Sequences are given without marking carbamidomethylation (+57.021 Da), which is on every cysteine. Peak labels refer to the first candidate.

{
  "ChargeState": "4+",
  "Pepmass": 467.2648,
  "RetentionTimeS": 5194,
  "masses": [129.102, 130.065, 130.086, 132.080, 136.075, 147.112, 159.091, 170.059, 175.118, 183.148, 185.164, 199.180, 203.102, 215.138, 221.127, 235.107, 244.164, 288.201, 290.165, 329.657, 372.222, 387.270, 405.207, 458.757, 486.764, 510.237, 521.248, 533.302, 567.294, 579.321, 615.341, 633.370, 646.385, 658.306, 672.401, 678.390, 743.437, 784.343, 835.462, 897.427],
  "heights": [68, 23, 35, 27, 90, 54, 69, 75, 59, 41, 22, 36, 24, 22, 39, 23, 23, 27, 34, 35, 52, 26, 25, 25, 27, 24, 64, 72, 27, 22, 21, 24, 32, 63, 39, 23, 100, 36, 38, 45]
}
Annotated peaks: 147.112 y1 +K; 533.302 y4 +TER; 646.385 y5 +I; 743.437 y6 +P; 372.222 y6 2+; 784.343 b7; 897.427 b8 +I; 129.102 y1-H2O; 130.086 y1-NH3; 203.102 a2
Leading candidate: TESHTDLILLPITERK
Certainty: 90%
Modified residues: none
Monoisotopic mass: 1865.0258 Da
Explained intensity: 32%
Bond coverage: 6 of 15
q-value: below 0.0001
Taxon: Sparus aurata
Residues whose order the peaks leave open: T1-L7, T13-R15

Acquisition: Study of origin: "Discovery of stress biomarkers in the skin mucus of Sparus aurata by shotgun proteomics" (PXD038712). This sample is of Sparus aurata origin. Sample conditions: material: skin mucus; treatment: hypoxia. Digest: trypsin. The peptides were measured on Q Exactive.